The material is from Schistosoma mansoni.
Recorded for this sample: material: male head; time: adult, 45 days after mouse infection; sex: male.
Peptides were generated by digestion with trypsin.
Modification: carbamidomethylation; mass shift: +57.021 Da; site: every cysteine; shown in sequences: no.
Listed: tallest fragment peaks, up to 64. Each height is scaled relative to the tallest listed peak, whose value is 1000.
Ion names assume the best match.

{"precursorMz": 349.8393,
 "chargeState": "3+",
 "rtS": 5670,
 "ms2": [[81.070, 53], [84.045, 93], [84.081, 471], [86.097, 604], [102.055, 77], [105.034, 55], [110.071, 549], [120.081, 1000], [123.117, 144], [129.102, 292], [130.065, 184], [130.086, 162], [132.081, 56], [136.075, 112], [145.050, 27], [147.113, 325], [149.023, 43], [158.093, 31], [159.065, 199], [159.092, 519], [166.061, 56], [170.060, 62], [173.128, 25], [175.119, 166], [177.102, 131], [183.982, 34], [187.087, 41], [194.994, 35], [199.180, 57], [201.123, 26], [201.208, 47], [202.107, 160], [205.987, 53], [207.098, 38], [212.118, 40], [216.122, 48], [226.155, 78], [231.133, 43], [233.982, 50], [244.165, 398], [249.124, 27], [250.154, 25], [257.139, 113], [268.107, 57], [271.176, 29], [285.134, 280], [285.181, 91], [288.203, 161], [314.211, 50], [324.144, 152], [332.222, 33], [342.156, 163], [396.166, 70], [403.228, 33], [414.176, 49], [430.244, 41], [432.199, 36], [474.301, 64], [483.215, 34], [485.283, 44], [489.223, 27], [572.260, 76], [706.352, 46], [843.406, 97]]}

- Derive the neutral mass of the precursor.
  1046.496 Da, which is the difference m/z − 1.00728 multiplied by 3.

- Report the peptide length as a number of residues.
  Residue count: 8.

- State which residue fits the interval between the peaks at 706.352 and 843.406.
  The difference is 137.054, which corresponds to histidine (H), residue mass 137.059.

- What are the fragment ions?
  147.113 y1 +K
244.165 y2 +P
430.244 y3 +W
706.352 y5 +FE
843.406 y6 +H
342.156 b3 +GFH
489.223 b4 +F
129.102 y1-H2O
130.086 y1-NH3
226.155 y2-H2O
187.087 b2-H2O
324.144 b3-H2O
177.102 a2
257.139 int. FH-CO
285.134 int. FH
396.166 int. HFE-H2O
414.176 int. HFE
432.199 int. FHF
84.045 imm(E-H2O)
84.081 imm(K-NH3)
102.055 imm(E)
110.071 imm(H)
120.081 imm(F)
159.092 imm(W)

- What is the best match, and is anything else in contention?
  GFHFEWPK
Match probability: 99%

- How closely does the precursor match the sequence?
  m/z calculated: 349.8397. Resulting error: -1.3 ppm.

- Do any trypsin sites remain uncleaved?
  It has none.

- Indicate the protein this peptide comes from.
  Putative frizzled (A0A3Q0KT77), residues 124 to 131 (other genes whose proteins hold it: 1).